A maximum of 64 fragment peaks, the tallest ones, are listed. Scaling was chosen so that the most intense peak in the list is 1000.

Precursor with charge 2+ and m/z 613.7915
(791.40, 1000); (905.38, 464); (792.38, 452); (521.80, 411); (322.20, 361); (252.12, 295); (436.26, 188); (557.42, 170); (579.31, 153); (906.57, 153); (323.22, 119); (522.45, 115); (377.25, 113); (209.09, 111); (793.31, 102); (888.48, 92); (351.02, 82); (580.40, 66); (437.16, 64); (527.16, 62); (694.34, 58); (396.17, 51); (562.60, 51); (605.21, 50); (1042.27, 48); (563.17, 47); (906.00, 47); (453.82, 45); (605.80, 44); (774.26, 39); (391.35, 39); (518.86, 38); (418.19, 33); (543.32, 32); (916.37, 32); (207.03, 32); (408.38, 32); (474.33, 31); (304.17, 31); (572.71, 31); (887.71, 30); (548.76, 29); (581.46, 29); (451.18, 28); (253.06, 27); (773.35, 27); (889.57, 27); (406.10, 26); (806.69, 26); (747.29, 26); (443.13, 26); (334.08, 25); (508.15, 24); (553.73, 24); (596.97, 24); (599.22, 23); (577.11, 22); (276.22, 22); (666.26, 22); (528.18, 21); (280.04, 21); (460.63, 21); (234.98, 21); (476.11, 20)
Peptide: IAHNPDSDTTR
Confidence: 99%
Modifications: none | Calculated monoisotopic mass: 1225.5687 Da | Explained intensity: 64% | Backbone bonds with an ion: 8 of 10 | From protein: Large ribosomal subunit protein uL2z (RPL8A, P46286) | Position in protein: 137-147 | Protein's organism: Arabidopsis thaliana | Precursor neutral mass: 1225.568 Da | Peptide ends: one end was not made by the enzyme
Explained peaks: {"276.22": "y2", "377.25": "y3", "579.31": "y5", "694.34": "y6", "791.40": "y7", "396.17": "y7^2+", "905.38": "y8", "521.80": "y9^2+", "557.42": "y10^2+", "322.20": "b3", "436.26": "b4", "474.33": "y4-18", "773.35": "y7-18", "888.48": "y8-17", "304.17": "b3-18", "418.19": "b4-18", "437.16": "b4 isotope", "580.40": "y5 isotope", "792.38": "y7 isotope", "889.57": "y8-17 isotope"}

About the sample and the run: The sample material stems from Arabidopsis thaliana. Sample details: genotype: DCS6 overexpression (YFP tag); treatment: immunoprecipitation bait DCS6 (YFP tag). Peptides were produced with trypsin as the protease. Run on Orbitrap Fusion, fragmented with HCD. Expect fragment mass errors of up to 0.5 m/z.